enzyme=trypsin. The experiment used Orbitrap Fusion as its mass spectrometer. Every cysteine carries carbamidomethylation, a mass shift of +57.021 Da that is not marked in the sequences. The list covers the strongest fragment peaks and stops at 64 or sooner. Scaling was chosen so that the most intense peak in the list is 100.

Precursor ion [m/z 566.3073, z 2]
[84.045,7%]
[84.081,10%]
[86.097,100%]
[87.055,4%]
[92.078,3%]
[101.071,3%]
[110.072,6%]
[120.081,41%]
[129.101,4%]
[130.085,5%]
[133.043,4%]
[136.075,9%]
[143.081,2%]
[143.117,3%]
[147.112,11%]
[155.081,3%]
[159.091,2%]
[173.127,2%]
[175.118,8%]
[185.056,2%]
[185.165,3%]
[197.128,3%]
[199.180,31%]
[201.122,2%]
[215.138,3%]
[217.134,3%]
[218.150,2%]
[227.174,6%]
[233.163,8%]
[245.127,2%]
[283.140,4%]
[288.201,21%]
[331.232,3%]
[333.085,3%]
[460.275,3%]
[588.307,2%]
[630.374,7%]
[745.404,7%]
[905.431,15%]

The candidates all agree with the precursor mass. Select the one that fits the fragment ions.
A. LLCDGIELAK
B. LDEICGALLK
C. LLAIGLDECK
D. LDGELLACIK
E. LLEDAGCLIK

A = LLCDGIELAK. Totals of matched b and y ions: 8 for A, 1 for B, 3 for C, 1 for D and 3 for E.

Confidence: 0.99
Ions assigned:
m/z 84.045: imm(E-H2O)
m/z 84.081: imm(K-NH3)
m/z 86.097: imm(L/I)
m/z 129.101: y1-H2O
m/z 130.085: y1-NH3
m/z 133.043: imm(C(cam))
m/z 147.112: y1
m/z 199.180: a2
m/z 201.122: y2-NH3
m/z 218.150: y2
m/z 227.174: b2
m/z 331.232: y3
m/z 333.085: internal CDG
m/z 460.275: y4
m/z 630.374: y6
m/z 745.404: y7
m/z 905.431: y8